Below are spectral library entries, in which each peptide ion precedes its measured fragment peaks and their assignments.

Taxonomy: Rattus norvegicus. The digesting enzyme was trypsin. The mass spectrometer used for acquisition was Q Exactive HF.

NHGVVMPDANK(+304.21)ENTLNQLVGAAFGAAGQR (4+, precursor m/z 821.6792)
110.071, 10.0 [imm(H)]
120.081, 12.2 [imm(F)]
136.076, 7.3
138.055, 4.9
157.097, 2.4 [int. GV]
175.119, 7.3 [y1]
204.087, 3.9
213.087, 3.0 [int. PD]
216.098, 2.7 [int. NT]
226.082, 2.6
228.134, 3.1 [int. LN]
230.170, 4.4
235.083, 6.4 [b2-NH3]
243.109, 6.4 [int. NQ]
252.109, 21.2 [b2]
256.166, 2.8 [int. GVV]
292.104, 2.6 [b3-NH3]
305.215, 4.8 [intact tag]
309.131, 9.9 [b3]
323.225, 9.6
356.193, 4.6 [int. LNQ]
360.199, 3.9 [y3]
380.205, 2.5 [a4]
388.289, 5.4
391.173, 2.7 [b4-NH3]
408.199, 15.2 [b4]
431.236, 4.8 [y4]
451.320, 7.6
490.240, 3.7 [b5-NH3]
502.274, 5.5 [y5]
507.268, 17.6 [b5]
508.295, 3.4
559.295, 26.0 [y6]
610.312, 4.0 [a6]
621.282, 3.1 [b6-NH3]
638.309, 25.7 [b6]
706.363, 32.9 [y7]
777.401, 24.9 [y8]
830.471, 4.5 [int. PDANK(+304.21)]
835.588, 2.5
848.438, 14.0 [y9]
850.388, 6.0 [b8]
898.448, 2.3
905.459, 100.0 [y10]
906.957, 3.7
921.422, 5.3 [b9]
959.510, 6.5 [y25³⁺]
1004.528, 49.0 [y11]
1035.468, 2.9 [b10]
1073.555, 4.7
1112.612, 6.0
1117.613, 12.9 [y12]
1174.604, 5.4
1222.628, 3.9
1225.697, 4.7
1228.646, 2.3 [y13-NH3]
1245.672, 4.3 [y13]
1287.692, 2.7
1305.640, 2.5
1359.716, 4.8 [y14]
1401.732, 7.2
1417.746, 3.0
1450.749, 2.7 [b11-NH3]
1467.771, 19.4 [b11]
1481.721, 7.8
1485.735, 9.4
1512.762, 5.5
1528.780, 4.6
1529.788, 8.8
1543.879, 4.0
1579.778, 2.8 [b12-NH3]
1596.812, 16.3 [b12]
1641.860, 29.4
1660.827, 5.5
1710.856, 12.0 [b13]
1759.889, 2.7
1767.881, 3.7
1775.858, 5.4
1793.892, 23.1 [b14-H2O]
1811.905, 15.9 [b14]
1837.943, 2.3
1879.971, 2.6
1906.972, 9.3 [b15-H2O]
1915.989, 3.2
1924.989, 12.1 [b15]
2003.995, 3.0
2011.053, 4.1
2022.010, 9.0 [b16-NH3]
2039.031, 11.2 [b16]
2053.051, 2.8
2056.053, 2.4
2133.042, 3.3
2150.065, 14.0 [b17-NH3]
2167.091, 32.0 [b17]
2204.212, 2.8
2207.233, 4.9
2246.116, 2.4
2262.152, 2.1 [b18-H2O]
2280.175, 10.3 [b18]
2364.351, 8.7
Confidence: 0.99

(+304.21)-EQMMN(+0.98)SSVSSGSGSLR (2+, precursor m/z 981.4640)
138.055, 5.3
168.066, 1.5
175.119, 4.0 [y1]
204.086, 2.6
230.170, 2.7
233.180, 1.1
305.214, 1.6 [intact tag]
406.262, 1.2 [a1]
432.255, 1.1 [y4]
434.257, 5.2 [b1]
562.315, 3.2 [b2]
663.342, 1.5 [y7]
693.356, 3.0 [b3]
750.374, 2.4 [y8]
824.395, 2.0 [b4]
849.441, 1.1 [y9]
936.475, 1.6 [y10]
939.423, 6.4 [b5]
966.458, 1.7
1005.495, 1.6 [y11-H2O]
1023.506, 19.7 [y11]
1026.459, 1.0 [b6]
1095.477, 1.1 [b7-H2O]
1113.488, 1.7 [b7]
1138.534, 3.2 [y12]
1212.554, 1.5 [b8]
1269.574, 3.8 [y13]
1400.615, 3.6 [y14]
1510.662, 1.1 [y15-H2O]
1511.645, 1.5 [y15-NH3]
1528.673, 5.8 [y15]
1656.713, 2.0 [b14-H2O]
1729.738, 1.4
1732.761, 2.0
1770.769, 1.3 [b15-NH3]
1783.761, 3.8
1787.778, 6.9
1800.784, 22.8
1805.800, 37.9
1830.784, 1.3
1942.907, 5.6
1960.917, 100.0
Confidence: 0.99

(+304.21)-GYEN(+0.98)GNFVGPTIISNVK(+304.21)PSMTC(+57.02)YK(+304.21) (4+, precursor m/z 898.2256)
120.081, 48.9 [imm(F)]
155.081, 2.7 [int. GP]
181.097, 6.8 [int. PT-H2O]
199.108, 3.9 [int. PT]
230.171, 6.8
233.180, 2.9
238.119, 12.2 [int. GPT-H2O]
256.129, 7.2 [int. GPT]
287.099, 3.0 [int. N(+0.98)GN]
294.182, 3.7 [int. PTI-H2O]
305.214, 9.3 [intact tag]
312.193, 3.8 [int. PTI]
341.218, 3.6
351.203, 5.0
362.236, 3.6 [b1]
369.213, 3.3 [int. GPTI]
388.288, 10.3
406.262, 2.8
451.320, 15.4 [y1]
461.304, 3.8
462.267, 2.5
505.331, 3.7
522.357, 3.9
525.300, 11.8 [b2]
614.384, 8.5 [y2]
618.416, 5.1
621.426, 4.0
645.409, 3.3
646.422, 4.4 [int. NVK(+304.21)]
648.332, 2.8
654.342, 16.5 [b3]
717.484, 4.5
733.453, 15.5 [int. SNVK(+304.21)]
736.453, 3.6
769.369, 18.3 [b4]
774.415, 9.2 [y3]
826.391, 15.0 [b5]
831.527, 2.9
846.538, 12.3
875.462, 10.7 [y4]
881.447, 5.3
890.536, 2.8
895.412, 2.5
912.438, 5.7 [a6]
922.421, 4.3 [b6-H2O]
940.433, 72.6 [b6]
1006.503, 4.3 [y5]
1026.533, 2.6
1034.465, 2.7
1059.508, 13.5 [a7]
1061.637, 2.6
1069.489, 5.4 [b7-H2O]
1080.606, 4.8
1087.502, 70.3 [b7]
1093.533, 3.9 [y6]
1097.570, 5.3
1117.637, 5.1
1141.551, 3.9
1157.722, 3.4
1158.573, 4.7 [a8]
1169.546, 3.2 [b8-NH3]
1172.574, 3.4 [y7-H2O]
1176.662, 4.4
1179.675, 4.4
1181.635, 2.8
1186.570, 40.8 [b8]
1190.587, 64.9 [y7]
1196.630, 2.6
1214.744, 6.8
1243.592, 21.3 [b9]
1275.734, 3.0
1292.759, 2.7
1325.681, 3.3
1369.762, 4.3
1423.678, 3.7 [b11-H2O]
1438.768, 5.1
1440.798, 8.3
1466.767, 5.0
1511.837, 10.2
1622.890, 41.6 [y8]
1635.944, 6.2
1640.961, 12.8
1721.959, 13.9 [y9]
1778.077, 2.8
1796.078, 100.0
1836.000, 16.2 [y10]
1905.013, 4.2 [y11-H2O]
1923.028, 40.8 [y11]
2019.101, 3.0 [y12-NH3]
2036.117, 34.4 [y12]
2149.205, 7.2 [y13]
2250.248, 2.8 [y14]
2330.277, 4.3 [y15-NH3]
2347.303, 10.8 [y15]
2387.303, 3.9 [y16-NH3]
2404.323, 17.4 [y16]
2468.332, 3.6
2472.345, 5.1
2536.344, 3.0
2628.468, 10.6
Confidence: 0.99

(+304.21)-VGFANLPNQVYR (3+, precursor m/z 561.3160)
110.071, 7.9
116.016, 2.2
120.081, 43.2 [imm(F)]
136.076, 3.1 [imm(Y)]
153.066, 2.2
158.092, 2.2 [y1-NH3]
159.092, 19.0
165.102, 1.8
169.134, 4.1
170.060, 2.1
173.056, 1.9
175.119, 7.4 [y1]
185.165, 4.2
186.087, 4.0
197.129, 1.8
200.139, 2.5
212.103, 8.2
213.160, 4.1
230.170, 4.1
233.180, 1.9
243.109, 2.3
270.124, 1.9
276.101, 1.8
276.135, 2.6 [int. GFA]
280.111, 2.1
285.087, 3.1
298.119, 2.6
305.215, 6.0 [intact tag]
321.156, 2.2 [y2-NH3]
338.182, 4.9 [y2]
340.162, 9.6 [int. PNQ]
376.288, 2.3 [a1]
388.288, 2.4
400.114, 2.8
404.283, 9.7 [b1]
437.250, 3.9 [y3]
439.230, 3.4 [int. NLPN]
451.320, 25.4
452.283, 8.4
461.304, 18.7 [b2]
508.342, 8.4
548.282, 2.3 [y4-NH3]
548.373, 68.8
565.309, 6.3 [y4]
580.378, 8.0 [a3]
599.352, 5.5
607.370, 2.1
608.373, 35.1 [b3]
621.425, 1.9
638.347, 3.2
651.416, 2.3 [a4]
662.327, 5.2 [y5-NH3]
668.374, 3.2
679.353, 18.5 [y5]
679.410, 27.6 [b4]
686.384, 5.3
690.320, 2.3
718.479, 3.8
755.405, 4.9
759.378, 6.8 [y6-NH3]
765.458, 6.6 [a5]
772.487, 4.7
776.405, 100.0 [y6]
792.450, 2.4
793.453, 45.4 [b5]
818.421, 2.3
846.412, 2.1
881.549, 2.1
889.490, 3.9 [y7]
906.538, 3.4 [b6]
909.544, 16.1
995.569, 2.0
1000.596, 3.2
1003.531, 4.2 [y8]
1022.629, 7.6
1071.633, 2.5
1079.650, 21.6
1122.692, 12.6
1150.687, 74.1
1185.675, 3.2
1247.739, 7.8
1268.713, 2.1
1286.722, 1.9
1318.815, 14.7
1346.808, 29.7
1417.845, 19.4
1474.867, 13.4
1531.896, 3.5
1547.916, 2.4
1557.903, 22.9
1574.919, 3.4
1575.916, 6.6
1600.911, 3.1
1626.926, 9.7
1644.936, 7.7
1689.938, 3.4
1707.949, 4.7
1717.932, 2.4
1735.944, 5.1
1883.017, 2.2
Confidence: 0.99

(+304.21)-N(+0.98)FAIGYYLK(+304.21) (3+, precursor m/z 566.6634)
110.071, 1.0
119.049, 4.2
120.081, 7.0 [imm(F)]
136.076, 100.0 [imm(Y)]
171.113, 1.3 [int. IG]
193.097, 5.9 [int. GY-CO]
221.092, 1.6 [int. GY]
230.170, 4.9
233.180, 2.0
242.150, 1.2 [int. AIG]
249.160, 4.9
284.124, 1.4
299.139, 3.8
305.214, 6.4 [intact tag]
319.677, 1.3
323.225, 2.6
359.724, 1.0
360.226, 1.3
384.155, 1.1 [int. GYY]
388.289, 3.1
406.263, 2.9
418.298, 1.1
420.241, 19.1 [b1]
450.317, 2.5
451.320, 66.5 [y1]
461.304, 1.0
519.346, 3.1
532.342, 2.4
563.401, 2.0
564.404, 53.6 [y2]
590.384, 3.4
610.352, 4.7 [a3]
620.335, 1.2 [b3-H2O]
637.344, 1.8
638.347, 47.1 [b3]
647.405, 11.9
677.488, 1.5
690.447, 1.9
718.442, 18.4
723.436, 3.9 [a4]
727.468, 16.9 [y3]
733.420, 1.2 [b4-H2O]
751.431, 13.8 [b4]
756.385, 1.0
780.458, 2.0 [a5]
807.451, 1.8
808.452, 56.9 [b5]
818.515, 1.0
880.550, 1.2
890.529, 2.0 [y4]
943.521, 8.9 [a6]
947.551, 3.8 [y5]
971.516, 19.1 [b6]
1019.570, 5.6
1106.584, 1.3 [a7]
1131.684, 15.8
1134.579, 2.3 [b7]
Confidence: 0.99

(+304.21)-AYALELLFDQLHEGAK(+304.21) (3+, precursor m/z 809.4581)
110.071, 40.1 [imm(H)]
120.081, 22.6 [imm(F)]
136.076, 10.8 [imm(Y)]
159.092, 23.3
172.072, 3.2
173.056, 12.5
175.119, 4.3
187.071, 7.2 [int. EG]
190.082, 10.8
230.170, 11.3
233.180, 5.8
235.108, 3.3 [int. YA]
239.114, 3.5 [int. HE-CO]
243.134, 3.6 [int. LE]
244.093, 7.9 [int. DQ]
251.150, 3.4 [int. LH]
267.109, 5.7 [int. HE]
305.215, 12.2 [intact tag]
323.225, 8.5
348.257, 11.3 [a1]
357.137, 6.2
365.707, 5.3
366.203, 6.9
376.252, 16.3 [b1]
388.290, 5.8
391.161, 4.5 [int. FDQ]
418.298, 4.2
420.242, 4.6
440.284, 3.0
451.320, 33.5 [y1]
489.336, 6.6
522.357, 12.7 [y2]
534.284, 7.1
534.807, 3.9 [y7-H2O²⁺]
539.318, 16.5 [b2]
539.827, 6.8
548.373, 9.1
564.404, 5.8
579.379, 57.2 [y3]
610.352, 25.8 [b3]
619.376, 3.2
626.395, 14.3
647.368, 11.8
684.342, 3.6
690.359, 3.1
690.412, 8.4 [y4-H2O]
704.388, 3.8
708.421, 45.1 [y4]
723.437, 28.5 [b4]
730.406, 17.2
748.412, 23.3
757.436, 10.9
822.448, 5.8
825.463, 3.4
828.472, 24.0
833.506, 3.9
843.488, 9.9
845.480, 62.4 [y5]
852.479, 100.0 [b5]
861.500, 39.6
912.478, 3.1
919.500, 12.7
941.556, 7.0
958.565, 14.8 [y6]
965.563, 74.4 [b6]
976.521, 4.4
1019.583, 5.3
1047.583, 10.7
1056.601, 9.1
1069.601, 4.0 [y7-NH3]
1078.648, 32.3 [b7]
1086.625, 5.2 [y7]
1148.632, 4.4
1187.636, 3.1
1201.649, 14.4 [y8]
1216.633, 7.0
1225.716, 10.5 [b8]
1232.653, 3.2
1340.745, 22.9 [b9]
1342.677, 9.9
1348.719, 12.7 [y9]
1357.773, 5.3
1433.683, 12.5
1461.802, 6.9 [y10]
1468.802, 12.0 [b10]
1574.890, 7.8 [y11]
1581.887, 12.9 [b11]
1690.956, 17.6 [a12]
1700.940, 3.2 [b12-H2O]
1703.930, 3.2 [y12]
1718.943, 9.7 [b12]
1847.981, 12.5 [b13]
1905.004, 6.4 [b14]
1976.040, 4.0 [b15]
2247.204, 4.0
2253.219, 5.1
2266.223, 23.5
2270.238, 32.7
2408.348, 8.4
2426.357, 48.8 [precursor]
Confidence: 0.99